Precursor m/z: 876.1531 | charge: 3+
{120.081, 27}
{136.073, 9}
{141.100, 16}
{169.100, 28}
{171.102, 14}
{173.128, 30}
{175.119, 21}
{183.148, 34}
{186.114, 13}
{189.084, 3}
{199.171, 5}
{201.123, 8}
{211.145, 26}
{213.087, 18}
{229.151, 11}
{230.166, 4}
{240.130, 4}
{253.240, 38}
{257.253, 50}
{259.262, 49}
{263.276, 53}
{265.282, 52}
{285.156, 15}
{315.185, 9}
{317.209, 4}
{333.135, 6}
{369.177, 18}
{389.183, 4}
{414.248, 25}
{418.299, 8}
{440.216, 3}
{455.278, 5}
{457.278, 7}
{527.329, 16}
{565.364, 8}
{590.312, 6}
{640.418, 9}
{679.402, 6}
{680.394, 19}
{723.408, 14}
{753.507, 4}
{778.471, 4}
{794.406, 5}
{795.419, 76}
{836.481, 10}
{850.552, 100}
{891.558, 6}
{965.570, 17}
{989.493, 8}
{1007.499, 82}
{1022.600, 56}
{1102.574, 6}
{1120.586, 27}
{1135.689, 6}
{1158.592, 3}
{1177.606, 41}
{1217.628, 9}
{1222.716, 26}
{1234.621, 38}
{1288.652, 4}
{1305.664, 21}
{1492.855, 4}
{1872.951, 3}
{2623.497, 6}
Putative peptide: [TMTpro]-LFDDPDLGGAVSLGDPLLLPAAR
Match probability: 99%
Calculated monoisotopic mass: 2625.4339 Da | Precursor error: +1.4 ppm | Bond coverage: 19 of 22 | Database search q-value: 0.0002 | Protein match: HCLS1-binding protein 3 (Hs1bp3, G3HDI8) | Protein's organism: Cricetulus griseus | Precursor neutral mass: 2625.437 Da | Stretches of unproven order: P5-D6, P20-A22
Peak labels:
- Imm-F, 120.08
- int. SL-CO, 173.13
- y1, 175.12
- int. PL-CO, 183.15
- int. SL, 201.12
- int. PL, 211.15
- int. DP, 213.09
- int. GGAV, 285.16
- y4, 414.25
- b1, 418.30
- int. PDLGG, 440.22
- y5, 527.33
- b2, 565.36
- y6, 640.42
- b3, 680.39
- y7, 753.51
- b4, 795.42
- y8, 850.55
- y9, 965.57
- b6-H2O, 989.49
- b6, 1007.50
- y10, 1022.60
- b7-H2O, 1102.57
- b7, 1120.59
- y11, 1135.69
- b8, 1177.61
- y12, 1222.72
- b9, 1234.62
- b10, 1305.66

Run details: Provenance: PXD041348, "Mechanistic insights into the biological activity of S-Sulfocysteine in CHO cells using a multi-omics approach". Taxon: Cricetulus griseus. Sample details: run type: fraction series; strain: CHO-K1 GS; material: cells; extract: tryptic peptides, high pH reversed-phase fraction; fraction: fraction 3. For digestion, trypsin was used. Acquisition was done on timsTOF Pro.